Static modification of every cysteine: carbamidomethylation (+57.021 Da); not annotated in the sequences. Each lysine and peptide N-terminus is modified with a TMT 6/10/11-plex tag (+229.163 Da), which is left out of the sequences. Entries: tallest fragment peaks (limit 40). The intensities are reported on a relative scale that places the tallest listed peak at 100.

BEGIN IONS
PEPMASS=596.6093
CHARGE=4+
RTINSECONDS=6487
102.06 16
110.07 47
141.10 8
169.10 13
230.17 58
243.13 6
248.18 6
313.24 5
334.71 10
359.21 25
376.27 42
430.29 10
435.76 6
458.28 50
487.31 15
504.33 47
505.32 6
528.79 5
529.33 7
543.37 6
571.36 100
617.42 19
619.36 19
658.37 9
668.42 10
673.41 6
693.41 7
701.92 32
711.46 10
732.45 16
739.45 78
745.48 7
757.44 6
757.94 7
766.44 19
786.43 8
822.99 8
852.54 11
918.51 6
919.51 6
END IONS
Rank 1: EVLPALEGNKEQIQK
Probability correct: 0.99
Alternatives: n/a
Mods: only the fixed ones; Elemental formula: C98[13C]12H186N23[15N]3O31; Calculated mass: 2382.4091 Da; Matched intensity: 82%; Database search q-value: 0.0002; Source protein: Prefoldin subunit 2 (Pfdn2, O70591); Organism: Mus musculus; Residues whose order the peaks leave open: N9-E11
Fragment matches:
ion	m/z
y1	376.27
y2	504.33
y3	617.42
y4	745.48
y7²⁺	673.41
y8²⁺	701.92
y9²⁺	766.44
y10²⁺	822.99
b1	359.21
b2	458.28
b3	571.36
b4	668.42
b5	739.45
b6	852.54
y2-NH3	487.31
y8-NH3²⁺	693.41
y9-H2O²⁺	757.44
y9-NH3²⁺	757.94
a2	430.29
a3	543.37
a5	711.46
int PA-CO	141.10
int PA	169.10
int LE	243.13
int GNK	529.33
int EGNK	658.37
immonium E	102.06
whole tag	230.17

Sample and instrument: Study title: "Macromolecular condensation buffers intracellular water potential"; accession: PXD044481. Material from Mus musculus was analysed. Conditions of this sample: material: primary lung fibroblasts; tmt channels: control, hypoosmotic, hyperosmotic, low temperature, high temperature (duplicates) mixed in one run. Proteolysis was carried out with trypsin. The spectra come from Q Exactive, and fragmentation was by HCD.